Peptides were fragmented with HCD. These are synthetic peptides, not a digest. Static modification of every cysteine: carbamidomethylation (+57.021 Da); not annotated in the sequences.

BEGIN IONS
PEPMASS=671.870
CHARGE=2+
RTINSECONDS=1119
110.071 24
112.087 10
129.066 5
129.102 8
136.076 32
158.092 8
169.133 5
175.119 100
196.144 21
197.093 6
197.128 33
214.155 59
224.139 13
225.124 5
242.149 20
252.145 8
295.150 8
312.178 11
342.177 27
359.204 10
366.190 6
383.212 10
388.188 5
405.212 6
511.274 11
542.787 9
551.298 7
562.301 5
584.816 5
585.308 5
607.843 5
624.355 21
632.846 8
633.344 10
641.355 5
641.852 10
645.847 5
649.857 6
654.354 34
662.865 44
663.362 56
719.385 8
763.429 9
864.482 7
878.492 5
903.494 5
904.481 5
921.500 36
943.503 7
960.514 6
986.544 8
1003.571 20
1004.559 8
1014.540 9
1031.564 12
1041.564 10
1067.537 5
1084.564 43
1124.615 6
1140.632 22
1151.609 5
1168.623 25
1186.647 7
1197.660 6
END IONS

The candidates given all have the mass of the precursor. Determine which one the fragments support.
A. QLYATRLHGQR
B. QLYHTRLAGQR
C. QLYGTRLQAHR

Answer: C
b and y ions with a match: 7 for A, 7 for B and 14 for C.

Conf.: firm
What each peak is: imm(H) 110.071, imm(R-NH3) 112.087, imm(Y) 136.076, y1-NH3 158.092, y1 175.119, a2 214.155, b2-H2O 224.139, b2-NH3 225.124, b2 242.149, y2-NH3 295.150, y2 312.178, y3-NH3 366.190, y3 383.212, b3-NH3 388.188, b3 405.212, y4 511.274, y9-NH3++ 542.787, y9++ 551.298, b10++ 584.816, y10++ 607.843, y5 624.355, p-H2O++ 662.865, p-NH3++ 663.362, b6 719.385, y6-NH3 763.429, y7-NH3 864.482, y8-NH3 921.500, b8-NH3 943.503, b8 960.514, a9 1003.571, b9-NH3 1014.540, b9 1031.564, y9-NH3 1084.564, a10 1140.632, b10-NH3 1151.609, b10 1168.623, y10-NH3 1197.660